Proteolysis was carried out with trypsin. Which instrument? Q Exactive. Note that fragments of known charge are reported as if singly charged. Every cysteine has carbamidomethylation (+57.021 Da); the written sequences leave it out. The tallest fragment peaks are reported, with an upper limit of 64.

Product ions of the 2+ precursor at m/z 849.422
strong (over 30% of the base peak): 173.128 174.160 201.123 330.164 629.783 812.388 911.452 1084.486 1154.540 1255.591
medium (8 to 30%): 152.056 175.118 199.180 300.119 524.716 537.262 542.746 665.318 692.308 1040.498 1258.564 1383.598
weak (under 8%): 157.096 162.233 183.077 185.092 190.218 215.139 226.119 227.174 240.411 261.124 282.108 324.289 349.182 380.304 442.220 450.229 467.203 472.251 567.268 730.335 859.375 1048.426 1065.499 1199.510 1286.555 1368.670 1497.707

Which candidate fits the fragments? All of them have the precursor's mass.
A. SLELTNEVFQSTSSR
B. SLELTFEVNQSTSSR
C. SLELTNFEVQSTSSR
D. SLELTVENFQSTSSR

Answer: A

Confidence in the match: 99%
Ions assigned:
173.13 a2+
175.12 y1+
201.12 b2+
215.14 LT internal
330.16 b3+
349.18 y3+
450.23 y4+
537.26 y5+
665.32 y6+
812.39 y7+
911.45 y8+
1040.50 y9+
1154.54 y10+
1255.59 y11+
1368.67 y12+
1497.71 y13+